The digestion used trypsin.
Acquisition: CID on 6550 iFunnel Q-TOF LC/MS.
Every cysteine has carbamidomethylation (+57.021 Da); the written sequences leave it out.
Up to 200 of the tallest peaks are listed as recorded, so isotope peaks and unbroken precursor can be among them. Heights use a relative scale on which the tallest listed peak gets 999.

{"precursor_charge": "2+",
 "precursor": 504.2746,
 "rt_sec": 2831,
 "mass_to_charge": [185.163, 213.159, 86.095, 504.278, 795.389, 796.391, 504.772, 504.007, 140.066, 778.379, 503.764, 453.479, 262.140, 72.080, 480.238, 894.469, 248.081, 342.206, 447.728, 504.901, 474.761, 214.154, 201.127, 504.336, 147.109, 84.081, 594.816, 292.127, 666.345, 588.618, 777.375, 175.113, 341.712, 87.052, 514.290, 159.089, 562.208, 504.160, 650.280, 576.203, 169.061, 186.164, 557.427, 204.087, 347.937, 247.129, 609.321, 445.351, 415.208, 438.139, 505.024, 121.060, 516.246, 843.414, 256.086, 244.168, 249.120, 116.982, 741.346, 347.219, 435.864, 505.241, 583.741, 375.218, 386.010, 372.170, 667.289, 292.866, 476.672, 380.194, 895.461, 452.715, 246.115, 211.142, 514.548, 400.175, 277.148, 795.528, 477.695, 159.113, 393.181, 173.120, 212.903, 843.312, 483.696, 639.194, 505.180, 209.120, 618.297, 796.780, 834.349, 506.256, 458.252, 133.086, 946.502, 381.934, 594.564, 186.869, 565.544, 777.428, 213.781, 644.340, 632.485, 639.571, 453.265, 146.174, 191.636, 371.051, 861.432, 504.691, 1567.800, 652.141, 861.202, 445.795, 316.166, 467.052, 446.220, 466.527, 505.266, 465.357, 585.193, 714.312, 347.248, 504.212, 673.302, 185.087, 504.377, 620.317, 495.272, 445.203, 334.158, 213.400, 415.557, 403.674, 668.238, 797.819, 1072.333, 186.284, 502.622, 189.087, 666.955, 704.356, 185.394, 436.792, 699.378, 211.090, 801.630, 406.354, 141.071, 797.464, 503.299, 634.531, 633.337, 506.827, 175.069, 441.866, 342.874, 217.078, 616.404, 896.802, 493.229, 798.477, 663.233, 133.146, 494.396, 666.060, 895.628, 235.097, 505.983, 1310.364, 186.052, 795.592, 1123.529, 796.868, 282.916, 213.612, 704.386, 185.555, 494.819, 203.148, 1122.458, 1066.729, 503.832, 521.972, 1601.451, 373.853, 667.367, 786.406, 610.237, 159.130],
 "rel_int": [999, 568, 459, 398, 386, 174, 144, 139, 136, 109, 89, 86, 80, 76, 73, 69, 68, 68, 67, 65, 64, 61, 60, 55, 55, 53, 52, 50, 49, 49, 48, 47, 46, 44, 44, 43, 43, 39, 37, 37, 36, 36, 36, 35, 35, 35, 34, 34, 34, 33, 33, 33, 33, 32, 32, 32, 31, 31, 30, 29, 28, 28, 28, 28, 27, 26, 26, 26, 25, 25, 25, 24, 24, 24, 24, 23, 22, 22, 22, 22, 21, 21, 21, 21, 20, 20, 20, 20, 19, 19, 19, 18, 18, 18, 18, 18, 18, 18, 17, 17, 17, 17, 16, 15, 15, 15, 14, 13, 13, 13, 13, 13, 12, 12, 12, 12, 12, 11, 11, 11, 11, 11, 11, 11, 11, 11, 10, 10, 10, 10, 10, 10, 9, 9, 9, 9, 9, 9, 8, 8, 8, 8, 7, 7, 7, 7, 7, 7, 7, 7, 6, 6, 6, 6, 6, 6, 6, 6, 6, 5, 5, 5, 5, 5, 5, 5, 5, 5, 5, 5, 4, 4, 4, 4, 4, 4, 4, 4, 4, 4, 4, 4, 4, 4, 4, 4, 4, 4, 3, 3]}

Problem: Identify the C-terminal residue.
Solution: Lysine, i.e. K.

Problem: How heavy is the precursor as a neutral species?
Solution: 1006.535 Da, from (m/z − 1.00728) × 2.

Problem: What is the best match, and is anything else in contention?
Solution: LVEGSFLDK, very high

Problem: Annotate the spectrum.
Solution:
  262.140 y2
  375.218 y3
  609.321 y5
  666.345 y6
  795.389 y7
  894.469 y8
  447.728 y8 2+
  213.159 b2
  342.206 b3
  861.432 b8
  504.278 y4-H2O
  777.375 y7-H2O
  843.414 b8-H2O
  185.163 a2
  495.272 precursor-H2O 2+
  292.127 internal-GSF
  72.080 immonium V
  84.081 immonium K-NH3
  86.095 immonium L/I
  796.391 y7 isotope

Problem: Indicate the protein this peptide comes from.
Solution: ubiquitinyl hydrolase 1 (L484_024018, W9RXQ9, Morus notabilis), residues 117 to 125.

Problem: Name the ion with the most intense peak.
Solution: At m/z 185.163: a2, corresponding to the first 2 residues (LV), charge 1+, minus CO.

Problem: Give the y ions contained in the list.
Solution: y2, y3, y5, y6, y7 and y8.